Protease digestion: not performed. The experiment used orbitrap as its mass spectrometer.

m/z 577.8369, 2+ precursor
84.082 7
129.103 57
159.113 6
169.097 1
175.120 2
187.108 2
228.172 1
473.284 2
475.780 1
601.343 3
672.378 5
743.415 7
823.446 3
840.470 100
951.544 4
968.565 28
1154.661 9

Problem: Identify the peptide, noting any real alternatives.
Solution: SVKPAAQGQLR (0.99)

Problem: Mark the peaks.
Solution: 84.082: imm K-NH3 | 159.113: a2 | 169.097: b2-H2O | 175.120: y1 | 187.108: b2 | 228.172: int. VK | 473.284: y4 | 601.343: y5 | 672.378: y6 | 743.415: y7 | 823.446: y8-NH3 | 840.470: y8 | 951.544: y9-NH3 | 968.565: y9 | 1154.661: precursor

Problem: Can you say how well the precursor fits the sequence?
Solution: The theoretical value, m/z 577.8357, yields a relative error of +2.2 ppm.

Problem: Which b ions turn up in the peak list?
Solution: b2.

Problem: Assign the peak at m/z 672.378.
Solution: The ion y6 gives the peak at m/z 672.378; it corresponds to the last 6 residues (AQGQLR), charge 1+.